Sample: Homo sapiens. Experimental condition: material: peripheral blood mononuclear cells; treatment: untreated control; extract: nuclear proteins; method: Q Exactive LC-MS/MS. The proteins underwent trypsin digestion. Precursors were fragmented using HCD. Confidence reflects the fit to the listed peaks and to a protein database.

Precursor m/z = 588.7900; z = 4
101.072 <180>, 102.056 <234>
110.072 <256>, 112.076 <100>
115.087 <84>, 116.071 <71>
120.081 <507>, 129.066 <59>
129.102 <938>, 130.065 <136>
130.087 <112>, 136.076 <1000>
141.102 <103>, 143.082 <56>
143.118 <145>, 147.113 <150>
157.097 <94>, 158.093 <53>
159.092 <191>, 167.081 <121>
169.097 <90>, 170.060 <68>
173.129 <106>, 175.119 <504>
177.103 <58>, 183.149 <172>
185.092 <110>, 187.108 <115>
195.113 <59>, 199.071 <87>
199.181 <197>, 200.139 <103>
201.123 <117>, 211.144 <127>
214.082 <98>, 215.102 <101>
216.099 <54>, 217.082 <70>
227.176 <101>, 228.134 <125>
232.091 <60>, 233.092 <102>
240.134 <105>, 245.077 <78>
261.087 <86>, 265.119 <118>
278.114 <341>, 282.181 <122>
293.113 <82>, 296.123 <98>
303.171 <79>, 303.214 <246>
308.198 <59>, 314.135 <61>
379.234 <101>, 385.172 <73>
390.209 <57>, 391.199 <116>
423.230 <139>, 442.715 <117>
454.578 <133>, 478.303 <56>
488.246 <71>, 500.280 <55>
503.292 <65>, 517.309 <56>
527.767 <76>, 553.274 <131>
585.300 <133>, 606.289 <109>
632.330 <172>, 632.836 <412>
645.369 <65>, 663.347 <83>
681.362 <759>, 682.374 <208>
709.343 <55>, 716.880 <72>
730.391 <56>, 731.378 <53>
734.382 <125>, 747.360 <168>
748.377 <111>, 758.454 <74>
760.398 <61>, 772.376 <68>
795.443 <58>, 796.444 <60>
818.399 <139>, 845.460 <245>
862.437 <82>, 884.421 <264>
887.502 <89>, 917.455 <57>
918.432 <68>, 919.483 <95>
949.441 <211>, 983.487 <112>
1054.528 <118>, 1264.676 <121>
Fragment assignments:
- 175.12: y1+ +R
- 303.21: y2+ +K
- 503.29: y4+ +AE
- 632.33: y5+ +E
- 747.36: y6+ +D
- 884.42: y7+ +H
- 442.72: y7++
- 983.49: y8+ +V
- 1054.53: y9+ +A
- 527.77: y9++
- 1264.68: y11+ +PL
- 632.84: y11++
- 681.36: y12++ +P
- 454.58: y12+++
- 716.88: y13++ +A
- 278.11: b2+ +YN
- 391.20: b3+ +L
- 606.29: b5+ +SQ
- 158.09: y1-NH3+
- 261.09: b2-NH3+
- 282.18: int PLA
- 296.12: int PSE-H2O
- 308.20: int PPL
- 314.14: int PSE
- 379.23: int APPL
- 385.17: int PSEA
- 478.30: int PPLAV
- 101.07: imm(Q)
- 102.06: imm(E)
- 110.07: imm(H)
- 136.08: imm(Y)
Interpretation: YNLSQPSEAPPLAVHDEAEKR with an M+1 precursor (low, 50%); YNLSQ[Deamidated]PSEAPPLAVHDEAEKR (very low, 35%)
Protein match: MHC class II regulatory factor RFX1 (RFX1, P22670)
Residues: 641-661
Organism: Homo sapiens